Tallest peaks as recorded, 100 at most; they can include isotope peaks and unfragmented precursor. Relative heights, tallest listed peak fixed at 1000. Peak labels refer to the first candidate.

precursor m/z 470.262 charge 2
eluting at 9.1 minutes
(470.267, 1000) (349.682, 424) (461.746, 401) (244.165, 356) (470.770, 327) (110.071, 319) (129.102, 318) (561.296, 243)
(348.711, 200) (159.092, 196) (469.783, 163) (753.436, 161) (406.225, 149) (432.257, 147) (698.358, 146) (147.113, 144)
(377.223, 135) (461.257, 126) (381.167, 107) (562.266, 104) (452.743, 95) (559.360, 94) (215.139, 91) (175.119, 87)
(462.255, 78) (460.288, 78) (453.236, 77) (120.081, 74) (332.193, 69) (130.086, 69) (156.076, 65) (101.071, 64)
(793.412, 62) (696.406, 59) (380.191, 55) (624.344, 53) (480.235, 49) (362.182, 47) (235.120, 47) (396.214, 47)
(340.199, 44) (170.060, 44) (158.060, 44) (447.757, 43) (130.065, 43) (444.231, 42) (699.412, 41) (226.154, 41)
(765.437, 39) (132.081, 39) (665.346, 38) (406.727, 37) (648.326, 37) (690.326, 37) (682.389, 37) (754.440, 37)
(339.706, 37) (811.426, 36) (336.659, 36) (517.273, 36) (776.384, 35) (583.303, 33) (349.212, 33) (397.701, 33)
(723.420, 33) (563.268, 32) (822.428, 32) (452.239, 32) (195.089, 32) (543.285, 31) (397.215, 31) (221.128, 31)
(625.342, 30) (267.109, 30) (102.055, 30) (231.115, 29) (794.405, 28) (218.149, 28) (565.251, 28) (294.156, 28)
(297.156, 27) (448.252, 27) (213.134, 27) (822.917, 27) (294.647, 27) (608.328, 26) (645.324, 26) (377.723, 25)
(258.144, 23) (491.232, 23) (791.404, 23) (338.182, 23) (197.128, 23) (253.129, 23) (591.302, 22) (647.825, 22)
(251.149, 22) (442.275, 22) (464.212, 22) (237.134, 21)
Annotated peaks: 101.071: imm(Q) | 110.071: imm(H) | 129.102: y1-H2O | 130.086: y1-NH3 | 147.113: y1 | 159.092: imm(W) | 258.144: y2-NH3 | 294.156: internal-GHV | 332.193: y3 | 340.199: y6-NH3++ | 348.711: y6++ | 349.212: y6++ isotope | 377.223: y7++ | 377.723: y7++ isotope | 381.167: b3 | 442.275: y4-H2O | 452.239: a4 | 460.288: y4 | 461.257: parent-H2O++ | 461.746: parent-NH3++ | 480.235: b4 | 559.360: y5 | 591.302: b5-NH3 | 608.328: b5 | 648.326: b6-NH3 | 665.346: b6 | 753.436: y7 | 754.440: y7 isotope | 776.384: b7-NH3 | 793.412: b7
Likeliest peptide: WGHVKGQK
Probability: 99%
Molecular formula: C43H66N14O10; Calculated monoisotopic mass: 938.5086 Da; Bond coverage: 7 of 7; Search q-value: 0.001; Cleavage: one end was not made by the enzyme; Residues whose order the peaks leave open: none

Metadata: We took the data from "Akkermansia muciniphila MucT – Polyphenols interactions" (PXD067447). The specimen is from Akkermansia muciniphila ATCC BAA-835. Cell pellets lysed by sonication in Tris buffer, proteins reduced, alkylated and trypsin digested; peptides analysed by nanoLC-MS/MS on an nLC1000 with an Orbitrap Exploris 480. Conditions of this sample: strain: MucT (ATCC BAA-835); material: cells; medium: basal medium; treatment: vehicle control; time: 12 h. The protein sample was treated with trypsin for digestion. The mass spectrometer used was Orbitrap Exploris 480, with HCD as the fragmentation method.